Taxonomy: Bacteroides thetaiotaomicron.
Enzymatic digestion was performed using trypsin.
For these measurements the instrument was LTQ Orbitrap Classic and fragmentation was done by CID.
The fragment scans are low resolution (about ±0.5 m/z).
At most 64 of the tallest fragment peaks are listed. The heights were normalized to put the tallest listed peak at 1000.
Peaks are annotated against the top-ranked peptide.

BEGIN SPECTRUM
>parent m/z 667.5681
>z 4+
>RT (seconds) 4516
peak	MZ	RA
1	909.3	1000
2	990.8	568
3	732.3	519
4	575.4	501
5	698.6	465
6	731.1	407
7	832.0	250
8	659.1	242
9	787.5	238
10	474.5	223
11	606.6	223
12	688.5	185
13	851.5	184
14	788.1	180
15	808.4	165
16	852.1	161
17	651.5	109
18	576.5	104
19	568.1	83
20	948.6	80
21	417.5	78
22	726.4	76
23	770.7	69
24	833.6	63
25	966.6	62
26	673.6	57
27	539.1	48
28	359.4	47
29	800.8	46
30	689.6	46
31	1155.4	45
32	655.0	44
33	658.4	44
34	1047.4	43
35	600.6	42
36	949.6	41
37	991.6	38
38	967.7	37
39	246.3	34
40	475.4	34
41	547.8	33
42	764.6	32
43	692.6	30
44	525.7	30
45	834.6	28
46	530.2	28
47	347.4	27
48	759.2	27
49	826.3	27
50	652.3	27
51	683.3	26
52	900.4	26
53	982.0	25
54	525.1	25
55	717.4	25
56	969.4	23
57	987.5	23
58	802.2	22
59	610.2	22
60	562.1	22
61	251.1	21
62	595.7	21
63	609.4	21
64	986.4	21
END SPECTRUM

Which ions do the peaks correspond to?
* 909.3 = b15++
* 990.8 = b16++
* 732.3 = b18+++
* 575.4 = y5
* 698.6 = b17+++
* 731.1 = b12++
* 832.0 = b21+++
* 659.1 = y16+++
* 787.5 = b13++
* 474.5 = y4
* 606.6 = b15+++
* 688.5 = y6
* 851.5 = y7 or b14++
* 808.4 = b20+++
* 576.5 = y5 isotope
* 568.1 = b14+++
* 948.6 = y8-H2O
* 833.6 = y7-H2O
* 966.6 = y8
* 673.6 = b11++
* 359.4 = y3
* 689.6 = y6 isotope
* 967.7 = y8 isotope
* 246.3 = y2
* 475.4 = y4 isotope
* 251.1 = b2
* 609.4 = b10++

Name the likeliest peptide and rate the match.
#1 HILAEEEEHEQDLQDYLTDIAR, near certain, 99%

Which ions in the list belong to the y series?
y2, y3, y4, y5, y6, y8 and y16.